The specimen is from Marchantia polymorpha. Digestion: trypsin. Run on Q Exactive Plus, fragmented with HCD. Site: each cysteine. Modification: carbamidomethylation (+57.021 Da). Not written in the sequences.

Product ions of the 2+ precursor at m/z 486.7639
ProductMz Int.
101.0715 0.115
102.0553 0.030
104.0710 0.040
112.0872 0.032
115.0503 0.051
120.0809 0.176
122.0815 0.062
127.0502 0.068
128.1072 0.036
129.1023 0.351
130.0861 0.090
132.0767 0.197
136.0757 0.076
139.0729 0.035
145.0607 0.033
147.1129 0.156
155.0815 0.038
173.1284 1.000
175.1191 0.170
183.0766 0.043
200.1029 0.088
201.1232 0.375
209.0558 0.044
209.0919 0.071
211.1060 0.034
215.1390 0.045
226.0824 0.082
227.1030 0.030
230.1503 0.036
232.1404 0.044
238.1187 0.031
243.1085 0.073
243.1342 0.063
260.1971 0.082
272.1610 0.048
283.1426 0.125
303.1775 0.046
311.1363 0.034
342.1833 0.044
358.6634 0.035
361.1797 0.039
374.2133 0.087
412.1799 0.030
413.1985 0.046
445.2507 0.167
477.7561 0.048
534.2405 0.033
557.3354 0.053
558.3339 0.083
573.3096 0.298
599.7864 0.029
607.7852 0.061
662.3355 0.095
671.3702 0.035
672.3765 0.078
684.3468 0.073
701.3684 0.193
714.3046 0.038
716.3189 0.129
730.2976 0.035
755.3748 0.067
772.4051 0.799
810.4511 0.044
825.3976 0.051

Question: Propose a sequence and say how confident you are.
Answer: TVAQQAAQR
Match probability: 0.99
Competing matches: none close

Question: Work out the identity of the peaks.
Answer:
101.0715: immonium Q
112.0872: immonium R-NH3
173.1284: a2
175.1191: y1
200.1029: internal AQ
201.1232: b2
272.1610: b3
303.1775: y2
374.2133: y3
445.2507: y4
477.7561: precursor-H2O++
573.3096: y5
684.3468: y6-NH3
701.3684: y6
755.3748: y7-NH3
772.4051: y7

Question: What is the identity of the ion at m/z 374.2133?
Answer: The peak at m/z 374.2133 is assigned to y3, which represents the last 3 residues (AQR), charge 1+.

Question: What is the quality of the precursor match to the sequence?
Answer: Theoretical m/z 486.7647; mass error -1.6 ppm.